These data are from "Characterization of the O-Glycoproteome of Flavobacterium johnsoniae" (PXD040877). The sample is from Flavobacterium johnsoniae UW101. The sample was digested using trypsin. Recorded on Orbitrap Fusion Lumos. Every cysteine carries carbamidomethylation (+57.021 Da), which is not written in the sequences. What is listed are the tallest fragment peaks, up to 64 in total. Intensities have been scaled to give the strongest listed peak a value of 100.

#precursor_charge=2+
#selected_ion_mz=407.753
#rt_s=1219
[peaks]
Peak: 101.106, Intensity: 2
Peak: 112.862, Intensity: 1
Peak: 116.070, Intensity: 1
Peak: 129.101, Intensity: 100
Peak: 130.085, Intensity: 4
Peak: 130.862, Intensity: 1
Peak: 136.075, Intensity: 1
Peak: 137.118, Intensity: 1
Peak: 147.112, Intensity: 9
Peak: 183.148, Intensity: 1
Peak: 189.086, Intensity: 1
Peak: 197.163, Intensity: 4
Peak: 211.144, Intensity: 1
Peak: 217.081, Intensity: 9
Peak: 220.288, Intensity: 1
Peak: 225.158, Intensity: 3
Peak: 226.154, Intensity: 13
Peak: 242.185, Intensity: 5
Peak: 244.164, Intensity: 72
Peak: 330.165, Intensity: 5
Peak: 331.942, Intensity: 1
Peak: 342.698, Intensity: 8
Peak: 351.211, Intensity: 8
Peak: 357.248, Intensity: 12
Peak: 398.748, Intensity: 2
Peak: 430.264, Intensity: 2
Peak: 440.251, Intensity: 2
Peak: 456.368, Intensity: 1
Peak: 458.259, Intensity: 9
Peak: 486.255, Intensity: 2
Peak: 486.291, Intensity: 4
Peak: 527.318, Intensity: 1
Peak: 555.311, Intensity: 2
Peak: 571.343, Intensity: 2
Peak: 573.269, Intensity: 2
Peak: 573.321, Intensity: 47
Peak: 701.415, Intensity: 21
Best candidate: LKSELPK
Posterior probability: 99%
Chemical formula: C37H67N9O11
Theoretical neutral mass: 813.4960 Da
Backbone bonds with an ion: 6 of 6
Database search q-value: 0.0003
Protein match: Acriflavin resistance protein (Fjoh_4285, A5FBY4)
Location: 299-305
Species: Flavobacterium johnsoniae
Residues the ladder does not order: none
Labelled peaks: 147.112 [y(1) +K] | 244.164 [y(2) +P] | 357.248 [y(3) +L] | 486.291 [y(4) +E] | 573.321 [y(5) +S] | 701.415 [y(6) +K] | 351.211 [y(6)++] | 242.185 [b(2) +LK] | 458.259 [b(4) +SE] | 571.343 [b(5) +L] | 129.101 [y(1)-H2O] | 130.085 [y(1)-NH3] | 226.154 [y(2)-H2O] | 555.311 [y(5)-H2O] | 342.698 [y(6)-NH3++] | 225.158 [b(2)-NH3] | 440.251 [b(4)-H2O] | 430.264 [a(4)] | 398.748 [precursor-H2O++] | 183.148 [internal LP-CO] | 189.086 [internal SE-CO] | 211.144 [internal LP] | 217.081 [internal SE] | 330.165 [internal SEL] | 101.106 [immonium K]